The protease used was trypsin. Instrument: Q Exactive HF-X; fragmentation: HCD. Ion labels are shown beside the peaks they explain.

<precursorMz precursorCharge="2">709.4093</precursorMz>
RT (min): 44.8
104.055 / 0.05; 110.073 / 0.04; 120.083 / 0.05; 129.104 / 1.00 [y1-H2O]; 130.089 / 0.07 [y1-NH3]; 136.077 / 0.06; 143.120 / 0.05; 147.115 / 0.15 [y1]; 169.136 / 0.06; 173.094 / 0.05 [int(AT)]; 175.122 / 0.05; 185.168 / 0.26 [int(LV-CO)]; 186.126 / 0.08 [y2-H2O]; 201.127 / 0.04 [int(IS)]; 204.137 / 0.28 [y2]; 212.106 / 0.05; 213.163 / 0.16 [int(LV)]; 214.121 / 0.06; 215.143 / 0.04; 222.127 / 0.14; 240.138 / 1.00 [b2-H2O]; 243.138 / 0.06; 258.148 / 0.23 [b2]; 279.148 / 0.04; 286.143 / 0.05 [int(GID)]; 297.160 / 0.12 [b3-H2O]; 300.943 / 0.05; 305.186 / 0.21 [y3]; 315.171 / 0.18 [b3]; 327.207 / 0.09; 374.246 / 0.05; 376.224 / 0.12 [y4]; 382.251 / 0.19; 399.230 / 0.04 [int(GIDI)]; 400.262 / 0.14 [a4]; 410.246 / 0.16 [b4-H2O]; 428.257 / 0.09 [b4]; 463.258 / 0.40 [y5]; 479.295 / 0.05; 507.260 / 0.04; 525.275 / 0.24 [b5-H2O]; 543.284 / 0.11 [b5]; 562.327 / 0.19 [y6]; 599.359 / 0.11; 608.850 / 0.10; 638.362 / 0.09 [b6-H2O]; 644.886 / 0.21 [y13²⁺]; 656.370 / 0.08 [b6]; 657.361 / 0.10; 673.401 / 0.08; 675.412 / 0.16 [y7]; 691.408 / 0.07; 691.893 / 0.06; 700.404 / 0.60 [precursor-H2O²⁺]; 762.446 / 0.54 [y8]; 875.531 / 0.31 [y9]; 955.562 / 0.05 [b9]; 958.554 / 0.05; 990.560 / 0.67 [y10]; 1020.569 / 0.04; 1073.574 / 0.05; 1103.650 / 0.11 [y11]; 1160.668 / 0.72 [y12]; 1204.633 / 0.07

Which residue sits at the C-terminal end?
K = lysine.

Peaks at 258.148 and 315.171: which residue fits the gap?
The observed gap, 57.023, agrees with the residue mass of glycine (G), 57.021.

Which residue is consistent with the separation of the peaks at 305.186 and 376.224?
The distance between the peaks is 71.038, which fits the residue mass of alanine (A), 71.037.

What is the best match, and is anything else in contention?
EKGIDISLVSATGK
Conf.: near certain

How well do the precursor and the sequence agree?
The computed m/z is 709.3985; the error is therefore +15.3 ppm.

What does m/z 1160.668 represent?
Ion: y12. m/z: 1160.668. Corresponds to the last 12 residues (GIDISLVSATGK), charge 1+.